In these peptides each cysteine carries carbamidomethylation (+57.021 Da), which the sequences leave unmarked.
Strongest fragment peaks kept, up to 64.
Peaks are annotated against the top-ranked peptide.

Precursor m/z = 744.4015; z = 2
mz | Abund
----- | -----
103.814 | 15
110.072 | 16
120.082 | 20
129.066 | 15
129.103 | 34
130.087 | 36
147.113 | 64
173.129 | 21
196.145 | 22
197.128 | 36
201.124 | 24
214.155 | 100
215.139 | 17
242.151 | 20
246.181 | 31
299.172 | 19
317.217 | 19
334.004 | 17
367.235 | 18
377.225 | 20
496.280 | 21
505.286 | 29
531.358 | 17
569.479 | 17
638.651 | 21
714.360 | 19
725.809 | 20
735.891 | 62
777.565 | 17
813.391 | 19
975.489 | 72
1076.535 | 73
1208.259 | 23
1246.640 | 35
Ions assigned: y1 +K at 147.113, y2 +V at 246.181, y3 +M at 377.225, y4 +Q at 505.286, y8 at 975.489, y9 +T at 1076.535, y11 +GL at 1246.640, b2 +QL at 242.151, b3 +G at 299.172, y1-H2O at 129.103, y1-NH3 at 130.087, b5-NH3 at 496.280, a2 at 214.155, p-NH3++ at 735.891, int(LT-H2O) at 197.128, int(LT) at 215.139
Sequence: QLGLTDNQIQMVK, firm, 99%
Chemical formula: C63H110N18O21S; Precursor mass error: +4.8 ppm; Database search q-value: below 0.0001; Protein match: Tumor necrosis factor receptor superfamily member 10B (Tnfrsf10b, Q9QZM4); Position in protein: 294-306

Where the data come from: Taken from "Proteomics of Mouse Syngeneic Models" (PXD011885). Sample organism: Mus musculus. Sample details: strain: RENCA; tumor type: renal cancer; extract: membrane-enriched fraction. For digestion, trypsin was used. Acquired on Q Exactive with HCD.